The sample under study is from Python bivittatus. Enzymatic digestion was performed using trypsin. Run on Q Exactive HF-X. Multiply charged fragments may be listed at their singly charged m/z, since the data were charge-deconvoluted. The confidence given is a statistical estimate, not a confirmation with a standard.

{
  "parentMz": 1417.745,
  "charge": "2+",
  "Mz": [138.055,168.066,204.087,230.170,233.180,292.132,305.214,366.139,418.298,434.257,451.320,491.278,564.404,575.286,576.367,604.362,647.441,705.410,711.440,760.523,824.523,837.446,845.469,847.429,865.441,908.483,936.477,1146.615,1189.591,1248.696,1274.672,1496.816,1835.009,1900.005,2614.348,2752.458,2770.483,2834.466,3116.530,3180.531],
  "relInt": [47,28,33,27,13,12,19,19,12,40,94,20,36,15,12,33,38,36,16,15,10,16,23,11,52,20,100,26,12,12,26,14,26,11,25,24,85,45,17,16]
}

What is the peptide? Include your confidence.
1. (tmtpro)-EGLTC(cam)APLQTFTEEELM(ox)IK(tmtpro) - 0.99

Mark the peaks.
{"305.214": "whole tag", "434.257": "b_1", "451.320": "y_1", "491.278": "b_2", "564.404": "y_2", "576.367": "a_3", "604.362": "b_3", "647.441": "y_3-CH4SO", "705.410": "b_4", "711.440": "y_3", "760.523": "y_4-CH4SO", "824.523": "y_4", "837.446": "a_5", "847.429": "b_5-H2O", "865.441": "b_5", "908.483": "a_6", "936.477": "b_6", "1146.615": "b_8", "1248.696": "y_8-CH4SO", "1274.672": "b_9", "1496.816": "y_10-CH4SO", "1835.009": "y_13-CH4SO", "2834.466": "precursor"}

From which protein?
Short/branched chain specific acyl-CoA dehydrogenase, mitochondrial (ACADSB, A0A9F2PL75), residues 48 to 66.

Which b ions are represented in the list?
b1, b2, b3, b4, b5, b6, b8 and b9.

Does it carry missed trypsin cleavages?
There are none.

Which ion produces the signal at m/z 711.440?
m/z 711.440 is assigned as y_3, that is, the last 3 residues (MIK), charge 1+.